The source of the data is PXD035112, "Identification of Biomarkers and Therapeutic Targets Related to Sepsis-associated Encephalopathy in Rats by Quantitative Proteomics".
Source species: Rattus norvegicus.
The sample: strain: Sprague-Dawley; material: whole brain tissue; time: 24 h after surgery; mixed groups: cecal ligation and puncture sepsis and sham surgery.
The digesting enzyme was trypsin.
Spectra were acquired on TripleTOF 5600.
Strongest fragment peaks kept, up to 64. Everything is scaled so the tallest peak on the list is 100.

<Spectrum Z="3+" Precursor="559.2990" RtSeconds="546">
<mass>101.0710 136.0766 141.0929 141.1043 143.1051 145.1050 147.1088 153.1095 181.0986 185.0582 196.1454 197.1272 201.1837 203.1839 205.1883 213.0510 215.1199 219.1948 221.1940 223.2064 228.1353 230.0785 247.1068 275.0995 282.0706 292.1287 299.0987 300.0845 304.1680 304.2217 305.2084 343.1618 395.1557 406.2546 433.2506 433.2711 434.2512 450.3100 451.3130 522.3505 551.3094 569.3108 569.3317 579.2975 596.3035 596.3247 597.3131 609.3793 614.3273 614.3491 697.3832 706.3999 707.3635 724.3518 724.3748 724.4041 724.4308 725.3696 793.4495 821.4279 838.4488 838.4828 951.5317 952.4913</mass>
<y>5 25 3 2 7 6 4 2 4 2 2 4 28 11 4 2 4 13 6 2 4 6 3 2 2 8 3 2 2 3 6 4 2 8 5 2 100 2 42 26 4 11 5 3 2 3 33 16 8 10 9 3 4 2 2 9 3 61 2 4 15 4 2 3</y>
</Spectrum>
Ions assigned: {"451.31": "y1+", "522.35": "y2+", "609.38": "y3+", "724.40": "y4+", "951.53": "y6+", "434.25": "b1+", "597.31": "b2+", "725.37": "b3+", "838.45": "b4+", "952.49": "b5+", "706.40": "y4-H2O+", "579.30": "b2-H2O+", "707.36": "b3-H2O+", "821.43": "b4-NH3+", "406.25": "a1+", "569.31": "a2+", "697.38": "a3+", "292.13": "internal YQ", "101.07": "imm Q", "136.08": "imm Y", "305.21": "whole tag"}
Possible peptides:
* [+304.2054]-EYQLNDSAK[+304.2054] 99%
Modifications: an iTRAQ 8-plex tag on the N-terminus and an iTRAQ 8-plex tag on K9
Precursor mass error: -17.1 ppm
Cleavages seen: 8 of 8
Protein: Guanine nucleotide-binding protein G(o) subunit alpha (Gnao1, P59215)
Location: 146-154
Organism: Rattus norvegicus
Observed mass: 1674.875 Da
Order not fixed by the main ion series: none